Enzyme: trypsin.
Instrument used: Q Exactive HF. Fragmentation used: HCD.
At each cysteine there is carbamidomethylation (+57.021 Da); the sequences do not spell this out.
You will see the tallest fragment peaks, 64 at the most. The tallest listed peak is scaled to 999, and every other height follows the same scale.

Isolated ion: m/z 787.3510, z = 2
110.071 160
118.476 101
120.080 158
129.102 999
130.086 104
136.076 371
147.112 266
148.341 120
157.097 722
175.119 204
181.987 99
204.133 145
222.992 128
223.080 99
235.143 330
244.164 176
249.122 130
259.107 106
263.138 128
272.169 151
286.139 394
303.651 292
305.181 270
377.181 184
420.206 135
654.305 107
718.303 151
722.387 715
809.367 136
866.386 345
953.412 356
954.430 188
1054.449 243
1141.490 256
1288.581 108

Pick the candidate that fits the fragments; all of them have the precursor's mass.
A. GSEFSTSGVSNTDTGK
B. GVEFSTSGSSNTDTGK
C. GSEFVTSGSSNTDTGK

B
Matched ions (b and y): 4 for A, 11 for B and 8 for C.

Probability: 99%
Peak assignments:
147.112: y1
204.133: y2
305.181: y3
420.206: y4
809.367: y8
866.386: y9
953.412: y10
1054.449: y11
1141.490: y12
157.097: b2
286.139: b3
130.086: y1-NH3
129.102: a2
120.080: immonium F